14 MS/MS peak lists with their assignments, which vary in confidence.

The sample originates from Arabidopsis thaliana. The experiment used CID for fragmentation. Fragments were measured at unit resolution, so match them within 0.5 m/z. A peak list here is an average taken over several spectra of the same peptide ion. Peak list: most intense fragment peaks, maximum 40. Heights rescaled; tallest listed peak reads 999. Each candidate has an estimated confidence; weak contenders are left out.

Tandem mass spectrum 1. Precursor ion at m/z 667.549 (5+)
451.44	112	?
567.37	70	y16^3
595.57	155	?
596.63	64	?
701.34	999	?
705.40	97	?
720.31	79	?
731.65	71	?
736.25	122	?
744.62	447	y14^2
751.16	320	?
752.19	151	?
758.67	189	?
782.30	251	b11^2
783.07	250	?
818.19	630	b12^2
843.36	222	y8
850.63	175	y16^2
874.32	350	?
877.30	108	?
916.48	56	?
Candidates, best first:
- [iTRAQ8plex]-IDMGC[Carbamidomethyl]HIDGFIALVGHTHVLQEGPLSGR (probable, 90%)
Modified residues: an iTRAQ 8-plex tag on the N-terminus and carbamidomethylation on C5; Protein match: ERBB-3 BINDING PROTEIN 1 (EBP1, Q96327); Residues: 110-137

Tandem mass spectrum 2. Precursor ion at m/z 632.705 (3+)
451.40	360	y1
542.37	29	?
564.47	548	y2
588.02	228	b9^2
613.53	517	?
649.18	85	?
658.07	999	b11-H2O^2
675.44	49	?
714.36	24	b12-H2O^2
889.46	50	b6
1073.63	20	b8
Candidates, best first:
- [iTRAQ8plex]-GLQNGDIATSAIK[iTRAQ8plex] (probable, 90%)
Modified residues: an iTRAQ 8-plex tag on the N-terminus and an iTRAQ 8-plex tag on K13; Protein match: Ferredoxin-dependent glutamate synthase 1, chloroplastic/mitochondrial (GLU1, Q9ZNZ7); Residues: 1031-1043

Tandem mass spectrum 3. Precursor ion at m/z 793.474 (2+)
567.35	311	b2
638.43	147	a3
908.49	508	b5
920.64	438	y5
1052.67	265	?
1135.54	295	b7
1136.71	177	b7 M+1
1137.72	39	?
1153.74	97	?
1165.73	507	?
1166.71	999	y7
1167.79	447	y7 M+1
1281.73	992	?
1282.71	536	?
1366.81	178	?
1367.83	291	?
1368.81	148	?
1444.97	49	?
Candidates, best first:
- [iTRAQ8plex]-DFVLELNK[iTRAQ8plex] (confident, 98%)
Modified residues: an iTRAQ 8-plex tag on the N-terminus and an iTRAQ 8-plex tag on K8; Protein match: Caffeoyl-CoA O-methyltransferase 1 (CCOAOMT1, O49499); Residues: 226-233

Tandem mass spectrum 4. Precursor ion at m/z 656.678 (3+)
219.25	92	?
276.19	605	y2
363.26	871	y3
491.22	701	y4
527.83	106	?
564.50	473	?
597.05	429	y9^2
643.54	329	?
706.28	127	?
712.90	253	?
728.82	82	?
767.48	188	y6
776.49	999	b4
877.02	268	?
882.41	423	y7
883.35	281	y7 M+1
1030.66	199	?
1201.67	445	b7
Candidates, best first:
- [iTRAQ8plex]-MNLIYFDLYQSTR (confident, 99%)
Modified residues: an iTRAQ 8-plex tag on the N-terminus; Protein match: Glycerate dehydrogenase HPR, peroxisomal (HPR, Q9C9W5); Residues: 190-202

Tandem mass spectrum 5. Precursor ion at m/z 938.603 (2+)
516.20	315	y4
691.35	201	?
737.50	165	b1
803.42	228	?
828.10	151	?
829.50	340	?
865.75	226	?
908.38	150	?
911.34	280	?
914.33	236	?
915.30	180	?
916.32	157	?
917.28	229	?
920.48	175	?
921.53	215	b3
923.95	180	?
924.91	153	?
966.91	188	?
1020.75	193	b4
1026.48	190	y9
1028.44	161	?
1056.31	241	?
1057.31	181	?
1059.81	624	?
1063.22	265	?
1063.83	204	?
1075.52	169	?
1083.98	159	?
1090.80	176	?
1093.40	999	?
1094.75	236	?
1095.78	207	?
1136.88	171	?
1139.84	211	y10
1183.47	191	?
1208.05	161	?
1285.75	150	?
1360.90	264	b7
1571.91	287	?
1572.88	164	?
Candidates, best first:
- [iTRAQ8plex]-K[iTRAQ8plex]LAVNLIPFPR (probable, 90%)
Modified residues: an iTRAQ 8-plex tag on the N-terminus and an iTRAQ 8-plex tag on K1

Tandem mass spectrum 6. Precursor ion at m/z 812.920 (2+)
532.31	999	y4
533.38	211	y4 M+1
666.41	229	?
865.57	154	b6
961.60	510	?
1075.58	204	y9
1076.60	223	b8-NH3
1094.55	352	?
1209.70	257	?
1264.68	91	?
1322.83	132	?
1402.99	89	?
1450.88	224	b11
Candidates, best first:
- [iTRAQ8plex]-GSTDSILDDLER (probable, 90%)
Modified residues: an iTRAQ 8-plex tag on the N-terminus; Protein match: T-complex protein 1 subunit theta (CCT8, Q94K05); Residues: 382-393

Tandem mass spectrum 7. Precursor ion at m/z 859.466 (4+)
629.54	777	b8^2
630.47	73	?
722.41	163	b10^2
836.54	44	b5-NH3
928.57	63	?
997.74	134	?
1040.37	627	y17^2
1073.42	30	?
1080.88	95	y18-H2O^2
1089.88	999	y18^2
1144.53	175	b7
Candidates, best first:
- [iTRAQ8plex]-LNASYYQIVSPSTVVGAEISHNFTTK[iTRAQ8plex] (possible, 60%)

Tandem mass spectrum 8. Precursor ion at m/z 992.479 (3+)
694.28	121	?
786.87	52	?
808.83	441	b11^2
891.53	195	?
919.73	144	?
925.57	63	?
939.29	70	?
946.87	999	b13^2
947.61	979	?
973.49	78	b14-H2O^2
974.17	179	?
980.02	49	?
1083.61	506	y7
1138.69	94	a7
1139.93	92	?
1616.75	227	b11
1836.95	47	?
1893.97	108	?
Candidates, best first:
- [iTRAQ8plex]-Q[Gln->pyro-Glu]YNLDNMMDGFYIAPAFMDK[iTRAQ8plex] (possible, 60%)

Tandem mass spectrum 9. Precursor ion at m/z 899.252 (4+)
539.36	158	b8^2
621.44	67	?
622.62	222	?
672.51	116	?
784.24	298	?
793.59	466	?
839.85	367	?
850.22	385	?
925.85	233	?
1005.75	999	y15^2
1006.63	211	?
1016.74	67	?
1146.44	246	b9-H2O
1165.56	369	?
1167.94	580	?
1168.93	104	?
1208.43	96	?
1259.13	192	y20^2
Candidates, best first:
- [iTRAQ8plex]-VAGDGILM[Oxidation]SPPLIISPEEIDELISIYGK[iTRAQ8plex] (possible, 60%)

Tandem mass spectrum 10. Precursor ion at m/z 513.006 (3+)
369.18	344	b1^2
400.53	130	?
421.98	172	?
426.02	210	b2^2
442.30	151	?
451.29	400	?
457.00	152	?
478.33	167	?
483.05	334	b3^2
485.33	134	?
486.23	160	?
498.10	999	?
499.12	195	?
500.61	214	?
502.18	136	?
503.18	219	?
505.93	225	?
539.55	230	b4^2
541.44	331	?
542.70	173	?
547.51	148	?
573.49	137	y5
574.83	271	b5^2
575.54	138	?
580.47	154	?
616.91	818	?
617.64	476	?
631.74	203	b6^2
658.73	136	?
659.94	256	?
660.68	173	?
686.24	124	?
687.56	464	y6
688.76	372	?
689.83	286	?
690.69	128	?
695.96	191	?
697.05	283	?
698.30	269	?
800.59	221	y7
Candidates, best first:
- [iTRAQ8plex]-K[iTRAQ8plex]LNIAITR (confident, 98%)
Modified residues: an iTRAQ 8-plex tag on the N-terminus and an iTRAQ 8-plex tag on K1; Protein match: Small ribosomal subunit protein uS3c (rps3, P56798); Residues: 109-116

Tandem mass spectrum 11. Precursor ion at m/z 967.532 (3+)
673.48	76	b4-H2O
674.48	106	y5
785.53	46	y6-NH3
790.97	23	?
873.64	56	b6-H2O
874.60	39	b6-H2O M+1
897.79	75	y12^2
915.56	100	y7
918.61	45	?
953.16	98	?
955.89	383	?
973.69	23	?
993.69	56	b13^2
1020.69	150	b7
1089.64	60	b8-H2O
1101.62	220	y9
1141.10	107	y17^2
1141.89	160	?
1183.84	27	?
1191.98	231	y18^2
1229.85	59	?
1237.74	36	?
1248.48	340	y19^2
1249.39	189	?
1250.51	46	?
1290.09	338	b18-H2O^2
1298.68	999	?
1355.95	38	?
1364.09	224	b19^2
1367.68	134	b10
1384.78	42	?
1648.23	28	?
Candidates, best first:
- [iTRAQ8plex]-TLTAEAESFLK[iTRAQ8plex]EGIQEQLER (confident, 99%)
Modified residues: an iTRAQ 8-plex tag on the N-terminus and an iTRAQ 8-plex tag on K11; Protein match: ATP synthase subunit alpha, chloroplastic (atpA, P56757); Residues: 481-500

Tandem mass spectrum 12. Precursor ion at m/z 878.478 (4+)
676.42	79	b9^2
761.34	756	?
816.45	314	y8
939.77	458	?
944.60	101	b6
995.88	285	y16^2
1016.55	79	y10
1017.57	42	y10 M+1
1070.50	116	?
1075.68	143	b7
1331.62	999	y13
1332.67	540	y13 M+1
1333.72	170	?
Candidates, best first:
- [iTRAQ8plex]-LAQNNVMFEGILLK[iTRAQ8plex]PSMVTPGAEATDR (probable, 90%)
Modified residues: an iTRAQ 8-plex tag on the N-terminus and an iTRAQ 8-plex tag on K14; Protein match: Fructose-bisphosphate aldolase 1, chloroplastic (FBA1, Q9SJU4); Residues: 255-281

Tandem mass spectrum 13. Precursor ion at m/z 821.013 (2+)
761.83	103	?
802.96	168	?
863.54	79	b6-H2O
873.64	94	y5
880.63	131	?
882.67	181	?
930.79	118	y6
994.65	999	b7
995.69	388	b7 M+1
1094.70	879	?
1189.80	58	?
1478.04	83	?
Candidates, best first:
- [iTRAQ8plex]-TFASGILVPK[iTRAQ8plex] (probable, 90%)
Modified residues: an iTRAQ 8-plex tag on the N-terminus and an iTRAQ 8-plex tag on K10

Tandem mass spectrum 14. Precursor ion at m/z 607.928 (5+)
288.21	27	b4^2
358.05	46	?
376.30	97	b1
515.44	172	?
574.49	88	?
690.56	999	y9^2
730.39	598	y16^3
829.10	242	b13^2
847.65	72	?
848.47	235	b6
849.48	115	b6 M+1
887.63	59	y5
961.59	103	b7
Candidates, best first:
- [iTRAQ8plex]-AAGASWIQLDEPLFVMDLEGHK[iTRAQ8plex] (possible, 60%)